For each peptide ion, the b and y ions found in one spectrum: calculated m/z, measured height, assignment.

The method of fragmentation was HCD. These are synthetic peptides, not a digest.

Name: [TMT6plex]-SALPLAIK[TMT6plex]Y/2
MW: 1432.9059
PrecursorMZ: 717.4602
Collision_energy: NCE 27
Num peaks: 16
317.202 9 b1+
388.239 20 b2+
467.302 2 y6++
501.323 88 b3+
539.339 17 y2+
598.376 2 b4+
626.923 49 b8++
652.423 13 y3+
711.460 10 b5+
723.460 13 y4+
782.497 14 b6+
836.544 5 y5+
895.581 13 b7+
933.597 100 y6+
1046.681 11 y7+
1117.718 8 y8+

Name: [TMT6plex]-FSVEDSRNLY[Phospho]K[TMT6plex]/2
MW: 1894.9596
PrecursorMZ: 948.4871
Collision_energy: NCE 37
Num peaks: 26
376.276 38 y1+
377.239 39 b1+
464.271 36 b2+
545.286 39 y6++
563.339 18 b3+
582.796 4 b8++
602.800 8 y7++
619.305 14 y2+
639.338 5 b9++
667.321 3 y8++
692.382 25 b4+
716.855 3 y9++
760.371 8 y10++
760.853 11 b10++
807.409 100 b5+
846.432 20 y4+
894.441 5 b6+
1002.534 4 y5+
1050.542 11 b7+
1089.566 50 y6+
1164.585 7 b8+
1204.593 7 y7+
1277.669 4 b9+
1333.635 3 y8+
1519.735 8 y10+
1520.698 6 b10+

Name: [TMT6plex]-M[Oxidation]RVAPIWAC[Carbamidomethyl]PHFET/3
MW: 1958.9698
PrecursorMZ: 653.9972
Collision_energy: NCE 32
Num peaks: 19
120.066 2 y1+
267.157 2 b2++
316.691 1 b3++
352.210 6 b4++
396.177 8 y3+
400.736 2 b5++
457.278 13 b6++
533.235 8 y4+
585.836 38 b8++
630.288 16 y5+
665.852 100 b9++
703.412 1 b4+
714.378 4 b10++
782.908 25 b11++
790.319 2 y6+
856.442 2 b12++
861.356 2 y7+
913.549 2 b6+
1047.435 5 y8+

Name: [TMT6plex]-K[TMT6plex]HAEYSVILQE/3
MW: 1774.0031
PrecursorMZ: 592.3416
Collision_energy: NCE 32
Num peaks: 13
148.060 8 y1+
276.119 6 y2+
362.747 1 b2++
389.203 1 y3+
398.266 3 b3++
462.787 9 b4++
544.319 13 b5++
587.428 1 b1+
587.835 78 b6++
637.369 100 b7++
693.911 52 b8++
750.453 5 b9++
1273.730 1 b7+

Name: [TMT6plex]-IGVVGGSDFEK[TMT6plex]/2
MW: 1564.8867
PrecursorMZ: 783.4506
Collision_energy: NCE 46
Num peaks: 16
343.254 39 b1+
376.276 32 y1+
400.276 100 b2+
499.344 46 b3+
505.318 10 y2+
598.413 9 b4+
652.387 15 y3+
655.434 5 b5+
712.456 3 b6+
767.414 3 y4+
854.446 2 y5+
911.467 2 y6+
914.514 8 b8+
968.489 5 y7+
1067.557 2 y8+
1223.647 1 y10+